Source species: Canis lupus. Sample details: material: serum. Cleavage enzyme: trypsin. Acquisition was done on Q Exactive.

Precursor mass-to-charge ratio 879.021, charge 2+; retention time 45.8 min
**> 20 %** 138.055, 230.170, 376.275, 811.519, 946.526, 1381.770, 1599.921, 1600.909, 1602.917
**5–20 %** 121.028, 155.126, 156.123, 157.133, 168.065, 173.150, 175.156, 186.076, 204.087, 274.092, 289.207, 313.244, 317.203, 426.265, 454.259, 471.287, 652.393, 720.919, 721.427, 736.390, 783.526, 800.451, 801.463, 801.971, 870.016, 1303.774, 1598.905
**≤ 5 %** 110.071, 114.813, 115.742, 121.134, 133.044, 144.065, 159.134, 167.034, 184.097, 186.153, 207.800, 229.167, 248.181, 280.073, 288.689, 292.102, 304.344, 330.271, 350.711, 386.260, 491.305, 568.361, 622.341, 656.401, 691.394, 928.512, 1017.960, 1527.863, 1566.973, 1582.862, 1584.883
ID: [TMT6plex]-SHK[TMT6plex]PLNMDK[TMT6plex]
Posterior probability: 0.99
Lower-ranked matches: none
Mods: a TMT 6/10/11-plex tag on the N-terminus, a TMT 6/10/11-plex tag on K3 and a TMT 6/10/11-plex tag on K9
Backbone bonds with an ion: 7 of 8
Order not shown by the fragments: P4-L5
Explained peaks:
  110.071 immonium H
  230.170 intact tag
  289.207 a(1)
  317.203 b(1)
  376.275 y(1)
  426.265 a(2)
  454.259 b(2)
  491.305 y(2)
  568.361 b(6)^2
  622.341 y(3)
  652.393 y(7)^2
  691.394 b(8)^2
  720.919 y(8)^2
  721.427 y(8)^2+i
  736.390 y(4)
  783.526 a(3)
  811.519 b(3)
  870.016 p-18^2
  928.512 y(6)-18
  946.526 y(6)
  1303.774 y(7)
  1381.770 b(8)